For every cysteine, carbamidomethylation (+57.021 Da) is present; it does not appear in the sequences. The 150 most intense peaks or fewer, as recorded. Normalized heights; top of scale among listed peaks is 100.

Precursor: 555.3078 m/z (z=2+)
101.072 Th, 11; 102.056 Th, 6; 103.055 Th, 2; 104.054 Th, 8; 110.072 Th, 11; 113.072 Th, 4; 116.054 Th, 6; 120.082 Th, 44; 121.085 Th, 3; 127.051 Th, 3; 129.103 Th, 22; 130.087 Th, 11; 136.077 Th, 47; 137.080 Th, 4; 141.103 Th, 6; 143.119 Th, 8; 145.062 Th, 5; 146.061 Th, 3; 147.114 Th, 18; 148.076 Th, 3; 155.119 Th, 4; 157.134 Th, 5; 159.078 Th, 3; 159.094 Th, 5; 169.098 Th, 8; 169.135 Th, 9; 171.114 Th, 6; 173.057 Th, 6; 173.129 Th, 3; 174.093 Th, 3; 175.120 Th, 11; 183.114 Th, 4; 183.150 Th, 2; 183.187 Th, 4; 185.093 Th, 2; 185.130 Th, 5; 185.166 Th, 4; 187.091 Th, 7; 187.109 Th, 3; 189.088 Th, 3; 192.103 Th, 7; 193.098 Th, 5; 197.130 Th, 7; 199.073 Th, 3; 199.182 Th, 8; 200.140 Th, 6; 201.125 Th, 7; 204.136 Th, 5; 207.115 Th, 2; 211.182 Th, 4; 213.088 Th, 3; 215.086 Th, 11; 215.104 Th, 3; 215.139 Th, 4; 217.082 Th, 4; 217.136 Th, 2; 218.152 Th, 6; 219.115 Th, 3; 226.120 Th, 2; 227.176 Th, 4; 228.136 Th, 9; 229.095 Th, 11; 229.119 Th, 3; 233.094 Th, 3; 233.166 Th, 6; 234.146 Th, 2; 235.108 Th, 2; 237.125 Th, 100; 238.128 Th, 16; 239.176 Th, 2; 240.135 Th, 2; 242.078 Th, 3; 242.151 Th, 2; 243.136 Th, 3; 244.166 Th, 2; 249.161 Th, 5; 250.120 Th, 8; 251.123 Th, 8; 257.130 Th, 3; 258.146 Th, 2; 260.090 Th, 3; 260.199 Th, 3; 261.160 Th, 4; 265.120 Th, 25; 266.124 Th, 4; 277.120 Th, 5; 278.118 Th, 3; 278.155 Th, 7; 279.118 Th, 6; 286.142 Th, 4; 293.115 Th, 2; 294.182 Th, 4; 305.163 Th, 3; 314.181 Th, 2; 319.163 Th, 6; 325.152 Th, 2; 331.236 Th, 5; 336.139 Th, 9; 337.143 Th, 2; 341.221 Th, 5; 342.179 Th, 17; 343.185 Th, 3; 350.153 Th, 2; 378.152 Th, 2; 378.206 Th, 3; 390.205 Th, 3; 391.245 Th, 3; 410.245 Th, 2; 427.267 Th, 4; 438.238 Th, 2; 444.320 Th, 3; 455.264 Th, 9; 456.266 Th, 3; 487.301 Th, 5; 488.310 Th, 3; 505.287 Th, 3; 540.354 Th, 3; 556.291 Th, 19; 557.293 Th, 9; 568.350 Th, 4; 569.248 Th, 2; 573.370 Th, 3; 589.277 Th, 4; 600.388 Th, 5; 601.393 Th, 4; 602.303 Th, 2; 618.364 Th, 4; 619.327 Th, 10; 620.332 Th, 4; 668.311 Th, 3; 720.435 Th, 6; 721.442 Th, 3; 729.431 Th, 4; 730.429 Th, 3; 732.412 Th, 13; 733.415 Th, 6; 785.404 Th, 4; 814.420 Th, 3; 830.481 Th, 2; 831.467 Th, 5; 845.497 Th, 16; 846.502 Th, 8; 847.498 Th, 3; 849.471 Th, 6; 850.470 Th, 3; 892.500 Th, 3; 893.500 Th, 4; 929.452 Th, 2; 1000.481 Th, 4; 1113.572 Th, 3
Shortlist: {"TYLINNIMK": "firm"}
Modifications: none
Calculated mass: 1108.5951 Da
Mass error: +5.4 ppm
Explained intensity: 38%
Backbone bonds with an ion: 6 of 8
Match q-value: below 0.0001
From protein: Importin N-terminal domain-containing protein (CAALFM_C205270WA, A0A1D8PHD1)
Position in protein: 103-111
Order not shown by the fragments: T1-Y2, N6-I7
Peak assignments:
- 237.13: a2
- 136.08: immonium Y
- 265.12: b2
- 129.10: y1-H2O
- 147.11: y1
- 342.18: int. INN
- 845.50: y7
- 238.13: a2 isotope
- 732.41: y6
- 130.09: y1-NH3
- 619.33: y5
- 455.26: int. LINN
- 846.50: y7 isotope
- 104.05: immonium M
- 278.16: y2
- 733.42: y6 isotope
- 341.22: int. LIN
- 137.08: immonium Y isotope
- 266.12: b2 isotope
- 620.33: y5 isotope
- 456.27: int. LINN isotope
- 847.50: y7 2nd isotope
- 505.29: y4
- 343.19: int. INN isotope
- 378.21: b3
- 602.30: y5-NH3
Probable co-eluting peptide: DGSEFEILAK (2+, m/z 554.78): b2 173.06, y2 218.15, b3 260.09, y3 331.24, y4 444.32, y6 720.44

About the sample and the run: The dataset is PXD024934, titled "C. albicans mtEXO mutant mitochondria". This sample is of Candida albicans origin. Experimental condition: material: isolated mitochondria; extract: FASP trypsin digest. Digestion enzyme: trypsin. Note that the data were acquired on LTQ Orbitrap Elite with HCD fragmentation.